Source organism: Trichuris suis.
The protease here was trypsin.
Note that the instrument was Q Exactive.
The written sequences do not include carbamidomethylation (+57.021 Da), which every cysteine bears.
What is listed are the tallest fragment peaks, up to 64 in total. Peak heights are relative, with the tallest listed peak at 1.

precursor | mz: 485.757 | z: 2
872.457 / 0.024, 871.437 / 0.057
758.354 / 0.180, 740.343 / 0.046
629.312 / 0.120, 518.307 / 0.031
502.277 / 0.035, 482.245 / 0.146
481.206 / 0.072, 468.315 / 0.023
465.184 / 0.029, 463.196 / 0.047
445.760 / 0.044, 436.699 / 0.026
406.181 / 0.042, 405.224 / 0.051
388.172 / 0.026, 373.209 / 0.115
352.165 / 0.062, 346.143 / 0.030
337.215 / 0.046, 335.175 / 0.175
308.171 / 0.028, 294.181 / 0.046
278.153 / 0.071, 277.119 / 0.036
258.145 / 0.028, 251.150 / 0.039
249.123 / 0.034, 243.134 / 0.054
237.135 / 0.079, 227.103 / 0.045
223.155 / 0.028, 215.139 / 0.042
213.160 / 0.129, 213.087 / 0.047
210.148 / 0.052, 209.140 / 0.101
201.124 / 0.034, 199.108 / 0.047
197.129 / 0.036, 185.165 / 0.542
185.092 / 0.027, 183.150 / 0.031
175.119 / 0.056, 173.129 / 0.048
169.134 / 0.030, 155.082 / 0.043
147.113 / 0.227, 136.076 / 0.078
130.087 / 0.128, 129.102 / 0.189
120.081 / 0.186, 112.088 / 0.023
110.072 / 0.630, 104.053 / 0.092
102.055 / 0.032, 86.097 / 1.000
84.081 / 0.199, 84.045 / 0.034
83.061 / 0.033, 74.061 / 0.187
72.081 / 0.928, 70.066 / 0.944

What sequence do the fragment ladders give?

The 2+ precursor at m/z 485.757 corresponds to a neutral mass of 969.499 Da.

y fragments, read from the C-terminus, starting with one water and one proton (19.018):
y1 147.113: +128.095 = K
y2 278.153: +131.040 = M
y3 335.175: +57.022 = G
y4 482.245: +147.070 = F
y5 629.312: +147.067 = F
y6 758.354: +129.042 = E
y7 871.437: +113.083 = L/I
The whole peptide (MH+) lies 99.07 above the last y ion, matching V

The matched sequence, VLEFFGMK, has a theoretical mass of 969.499 Da. Caveat: nothing in these steps tells L from I.

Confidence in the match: 0.99
Annotated peaks: 72.081 is immonium V; 84.045 is immonium E-H2O; 84.081 is immonium K-NH3; 86.097 is immonium L/I; 102.055 is immonium E; 104.053 is immonium M; 120.081 is immonium F; 129.102 is y1-H2O; 130.087 is y1-NH3; 147.113 is y1; 185.165 is a2; 213.160 is b2; 215.139 is int(LE-CO); 243.134 is int(LE); 249.123 is int(EF-CO); 277.119 is int(EF); 278.153 is y2; 335.175 is y3; 352.165 is int(FFG); 481.206 is int(EFFG); 482.245 is y4; 629.312 is y5; 740.343 is y6-H2O; 758.354 is y6; 871.437 is y7